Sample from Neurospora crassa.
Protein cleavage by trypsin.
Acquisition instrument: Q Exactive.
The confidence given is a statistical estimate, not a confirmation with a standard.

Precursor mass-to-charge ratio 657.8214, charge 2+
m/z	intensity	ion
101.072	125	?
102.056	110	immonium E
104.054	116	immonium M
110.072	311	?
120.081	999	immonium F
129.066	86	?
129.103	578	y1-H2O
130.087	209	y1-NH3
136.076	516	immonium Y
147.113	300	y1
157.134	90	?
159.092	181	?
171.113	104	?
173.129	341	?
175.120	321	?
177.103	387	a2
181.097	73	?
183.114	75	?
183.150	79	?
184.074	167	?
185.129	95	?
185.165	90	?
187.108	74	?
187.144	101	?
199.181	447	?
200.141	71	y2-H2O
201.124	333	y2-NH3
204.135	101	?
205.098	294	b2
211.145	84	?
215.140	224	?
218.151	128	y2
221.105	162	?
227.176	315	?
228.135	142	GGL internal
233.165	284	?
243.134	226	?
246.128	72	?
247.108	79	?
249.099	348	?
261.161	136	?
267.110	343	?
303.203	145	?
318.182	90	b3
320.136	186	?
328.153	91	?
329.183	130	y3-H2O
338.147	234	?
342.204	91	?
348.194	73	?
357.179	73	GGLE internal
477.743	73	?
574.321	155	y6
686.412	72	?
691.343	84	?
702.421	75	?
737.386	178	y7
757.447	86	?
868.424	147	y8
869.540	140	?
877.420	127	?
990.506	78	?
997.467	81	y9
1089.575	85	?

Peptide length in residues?
Number of residues: 12.

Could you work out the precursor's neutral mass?
By the relation M = (m/z − 1.00728) × 2, M is 1313.628 Da.

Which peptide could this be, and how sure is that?
- GFLEMYGGLEAK (prob. 99%)

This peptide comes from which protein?
aspartyl aminopeptidase (NCU00122, Q7RYK7), residues 522 to 533.

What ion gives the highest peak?
At m/z 120.081: immonium F, corresponding to the immonium ion of phenylalanine.

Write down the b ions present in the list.
b2 and b3.

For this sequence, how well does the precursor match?
Calc. m/z 657.8236, error -3.3 ppm.